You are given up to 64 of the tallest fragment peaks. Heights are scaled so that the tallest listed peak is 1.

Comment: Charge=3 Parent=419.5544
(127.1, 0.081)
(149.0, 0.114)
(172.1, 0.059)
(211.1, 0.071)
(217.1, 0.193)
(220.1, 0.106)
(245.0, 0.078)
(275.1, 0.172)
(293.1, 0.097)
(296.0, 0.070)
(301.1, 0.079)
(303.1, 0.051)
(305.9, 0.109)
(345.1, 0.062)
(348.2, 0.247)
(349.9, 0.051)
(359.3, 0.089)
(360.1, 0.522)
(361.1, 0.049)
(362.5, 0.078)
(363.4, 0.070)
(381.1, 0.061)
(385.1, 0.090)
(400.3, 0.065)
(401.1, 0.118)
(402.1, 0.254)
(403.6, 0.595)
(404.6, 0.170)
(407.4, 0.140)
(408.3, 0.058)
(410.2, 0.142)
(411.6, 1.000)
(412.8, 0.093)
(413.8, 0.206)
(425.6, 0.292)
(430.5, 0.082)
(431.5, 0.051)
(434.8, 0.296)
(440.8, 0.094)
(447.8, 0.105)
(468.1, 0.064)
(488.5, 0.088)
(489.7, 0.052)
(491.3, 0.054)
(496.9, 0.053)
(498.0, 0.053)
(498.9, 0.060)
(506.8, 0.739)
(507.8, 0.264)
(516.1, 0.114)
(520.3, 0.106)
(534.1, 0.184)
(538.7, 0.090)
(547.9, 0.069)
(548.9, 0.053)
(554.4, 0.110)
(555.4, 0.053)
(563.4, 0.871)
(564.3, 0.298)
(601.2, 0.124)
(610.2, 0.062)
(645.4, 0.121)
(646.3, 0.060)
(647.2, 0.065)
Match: MIDHLLDLMR
Certainty: 98%
Calculated mass: 1255.6417 Da
Precursor error: -0.3 ppm
Share of listed intensity explained: 29%
Bond coverage: 6 of 9
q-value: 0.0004
Order taken from the database: H4-L5, D7-L8, M9-R10
Peak assignments:
- b_2, 245.0
- y_2, 305.9
- b_3, 360.1
- b_3 isotope, 361.1
- y_3-H2O, 401.1
- y_8++, 506.8
- y_4-H2O, 516.1
- y_4, 534.1
- y_9++, 563.4
- b_5, 610.2
- y_5, 647.2

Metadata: For digestion, trypsin was used. These are CID spectra. Fragments were measured at unit resolution, so match them within 0.5 m/z.